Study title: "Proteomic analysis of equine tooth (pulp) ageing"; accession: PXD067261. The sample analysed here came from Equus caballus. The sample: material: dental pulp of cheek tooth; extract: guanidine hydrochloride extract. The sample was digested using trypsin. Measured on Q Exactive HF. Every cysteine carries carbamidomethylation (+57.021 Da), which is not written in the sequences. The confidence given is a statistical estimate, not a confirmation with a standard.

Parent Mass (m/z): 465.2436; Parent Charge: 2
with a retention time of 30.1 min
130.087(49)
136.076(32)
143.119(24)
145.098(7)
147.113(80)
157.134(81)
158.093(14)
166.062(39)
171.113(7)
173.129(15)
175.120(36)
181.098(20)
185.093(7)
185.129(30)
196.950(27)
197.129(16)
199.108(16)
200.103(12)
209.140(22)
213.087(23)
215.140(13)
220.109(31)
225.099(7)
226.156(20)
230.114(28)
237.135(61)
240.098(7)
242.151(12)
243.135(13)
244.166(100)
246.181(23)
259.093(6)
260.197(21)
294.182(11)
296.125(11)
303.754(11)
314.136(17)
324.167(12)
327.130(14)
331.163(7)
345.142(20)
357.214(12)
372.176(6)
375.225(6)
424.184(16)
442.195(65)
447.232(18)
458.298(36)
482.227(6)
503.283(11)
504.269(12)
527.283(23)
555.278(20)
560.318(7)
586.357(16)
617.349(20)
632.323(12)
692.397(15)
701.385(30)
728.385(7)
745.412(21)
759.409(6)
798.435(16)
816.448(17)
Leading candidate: MPDTQIPK (98%)
Elemental formula: C40H68N10O13S
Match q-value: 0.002
Source protein: ATP-dependent 6-phosphofructokinase (PFKP, A0A5F5PZA2)
Observed mass: 928.473 Da
Ion assignments: 244.166 y2, 147.113 y1, 442.195 internal PDTQ, 130.087 y1-NH3, 701.385 y6, 345.142 internal DTQ, 555.278 internal PDTQI, 226.156 y2-H2O, 314.136 internal PDT, 586.357 y5, 798.435 y7, 327.130 internal DTQ-H2O, 296.125 internal PDT-H2O
Probable co-eluting peptide: IAQLEEVK/2 at m/z 465.27, with 185.129 b2, 246.181 y2, 375.225 y3, 504.269 y4, 617.349 y5, 745.412 y6, 816.448 y7